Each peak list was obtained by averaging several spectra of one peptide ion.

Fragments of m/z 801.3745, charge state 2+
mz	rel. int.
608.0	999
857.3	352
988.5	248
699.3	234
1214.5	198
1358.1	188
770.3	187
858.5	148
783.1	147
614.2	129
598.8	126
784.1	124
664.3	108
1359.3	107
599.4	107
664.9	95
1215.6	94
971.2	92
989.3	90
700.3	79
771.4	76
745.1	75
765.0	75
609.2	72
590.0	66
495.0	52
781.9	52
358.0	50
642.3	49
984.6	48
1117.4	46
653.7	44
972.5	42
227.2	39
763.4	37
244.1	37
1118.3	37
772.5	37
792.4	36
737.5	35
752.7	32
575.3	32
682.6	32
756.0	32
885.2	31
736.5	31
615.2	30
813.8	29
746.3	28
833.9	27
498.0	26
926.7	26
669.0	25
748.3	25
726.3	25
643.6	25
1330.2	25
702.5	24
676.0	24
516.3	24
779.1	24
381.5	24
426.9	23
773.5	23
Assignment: Q(pyro)YLPEMSAGFNHPK
Match confidence: 99%
Modified residues: cyclisation to pyroglutamate on Q1 | Elemental formula: C73H104N18O21S | Calculated monoisotopic mass: 1600.7344 Da | Explained intensity: 57% | Cleavages seen: 9 of 13 | Protein match: Spermidine synthase (SPBC12C2.07c, Q09741)
Assignments:
m/z 244.1: y2
m/z 642.3: y5
m/z 699.3: y6
m/z 770.3: y7
m/z 857.3: y8
m/z 988.5: y9
m/z 1117.4: y10
m/z 1214.5: y11
m/z 608.0: y11^2+
m/z 664.3: y12^2+
m/z 614.2: b5
m/z 745.1: b6
m/z 598.8: y11-18^2+
m/z 792.4: p-18^2+
m/z 615.2: b5 13C
m/z 700.3: y6 13C
m/z 771.4: y7 13C
m/z 1118.3: y10 13C
m/z 1215.6: y11 13C

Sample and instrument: Sampled organism(s): Schizosaccharomyces pombe. Fragmentation by CID. Fragments were measured at unit resolution, so match them within 0.5 m/z.